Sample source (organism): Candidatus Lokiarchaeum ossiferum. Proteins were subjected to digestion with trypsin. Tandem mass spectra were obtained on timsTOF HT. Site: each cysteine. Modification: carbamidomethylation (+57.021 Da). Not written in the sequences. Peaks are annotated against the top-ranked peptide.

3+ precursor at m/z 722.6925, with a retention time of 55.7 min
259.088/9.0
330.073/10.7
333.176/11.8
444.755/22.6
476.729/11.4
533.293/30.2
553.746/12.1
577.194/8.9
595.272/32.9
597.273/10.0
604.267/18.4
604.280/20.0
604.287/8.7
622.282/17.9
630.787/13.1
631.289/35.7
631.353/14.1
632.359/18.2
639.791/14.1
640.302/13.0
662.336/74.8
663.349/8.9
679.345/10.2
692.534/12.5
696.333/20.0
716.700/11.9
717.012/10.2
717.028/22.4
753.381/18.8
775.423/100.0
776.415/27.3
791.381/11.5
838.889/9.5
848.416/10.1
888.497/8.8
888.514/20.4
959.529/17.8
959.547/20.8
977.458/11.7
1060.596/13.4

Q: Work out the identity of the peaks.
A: 775.42: y7, 662.34: y6, 631.29: b13-NH3²⁺, 595.27: b12-H2O²⁺, 533.29: y5, 444.76: y8²⁺, 717.03: prec-NH3³⁺, 959.55: y9, 604.28: b12²⁺, 696.33: b14²⁺, 631.35: b7, 639.79: b13²⁺, 1060.60: y10, 630.79: b13-H2O²⁺, 553.75: b11²⁺, 716.70: prec-H2O³⁺, 333.18: y3, 977.46: b10, 791.38: b8, 679.35: y13-H2O²⁺, 848.42: b9, 888.50: y8

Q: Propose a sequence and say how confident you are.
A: KGAGAFVCGEETALIESIEGK
Posterior probability: 99%